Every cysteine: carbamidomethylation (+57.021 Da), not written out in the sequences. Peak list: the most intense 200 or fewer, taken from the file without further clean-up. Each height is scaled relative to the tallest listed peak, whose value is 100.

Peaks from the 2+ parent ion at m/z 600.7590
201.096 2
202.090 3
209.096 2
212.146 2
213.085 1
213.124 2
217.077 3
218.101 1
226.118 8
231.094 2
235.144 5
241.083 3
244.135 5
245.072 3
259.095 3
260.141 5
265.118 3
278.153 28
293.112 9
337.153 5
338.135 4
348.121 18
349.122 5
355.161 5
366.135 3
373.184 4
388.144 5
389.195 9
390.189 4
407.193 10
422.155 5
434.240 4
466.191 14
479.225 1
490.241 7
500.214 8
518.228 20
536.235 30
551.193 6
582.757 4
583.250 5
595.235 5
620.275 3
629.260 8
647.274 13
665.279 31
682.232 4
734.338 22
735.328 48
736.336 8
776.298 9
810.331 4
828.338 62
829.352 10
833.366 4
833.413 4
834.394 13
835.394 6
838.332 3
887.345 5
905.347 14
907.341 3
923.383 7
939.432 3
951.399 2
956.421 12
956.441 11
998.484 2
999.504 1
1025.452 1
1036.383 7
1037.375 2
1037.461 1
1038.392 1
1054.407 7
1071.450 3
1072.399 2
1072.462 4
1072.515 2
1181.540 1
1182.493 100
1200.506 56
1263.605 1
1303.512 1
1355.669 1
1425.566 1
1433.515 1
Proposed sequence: EDKYEEEMK
Match confidence: very high
Modified residues: none | Molecular formula: C50H77N11O21S | Intensity explained: 42% | Backbone bonds with an ion: 8 of 8 | Neutral mass: 1199.503 Da | Order taken from the database: none
Peak annotations:
278.153: y2 +MK
407.193: y3 +E
828.338: y6 +YEE
956.441: y7 +K
1071.450: y8 +D
245.072: b2 +ED
536.235: b4 +KY
665.279: b5 +E
1054.407: b8 +EEM
260.141: y2-H2O
810.331: y6-H2O
355.161: b3-H2O
518.228: b4-H2O
647.274: b5-H2O
776.298: b6-H2O
905.347: b7-H2O
1036.383: b8-H2O
1200.506: p
422.155: YEE internal
1072.462: y8 isotope

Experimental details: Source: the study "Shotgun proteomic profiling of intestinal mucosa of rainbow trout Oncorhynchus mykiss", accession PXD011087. Organism(s): Oncorhynchus mykiss. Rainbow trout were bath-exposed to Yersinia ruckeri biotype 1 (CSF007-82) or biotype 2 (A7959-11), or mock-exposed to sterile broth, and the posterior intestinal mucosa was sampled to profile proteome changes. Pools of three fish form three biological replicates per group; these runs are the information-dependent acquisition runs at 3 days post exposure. Recorded for this sample: material: posterior intestinal mucosa; treatment: mock exposure (sterile tryptic soya broth); time: 3 days post exposure; extract: FASP tryptic digest. Proteins were digested with trypsin. Which instrument? TripleTOF 5600.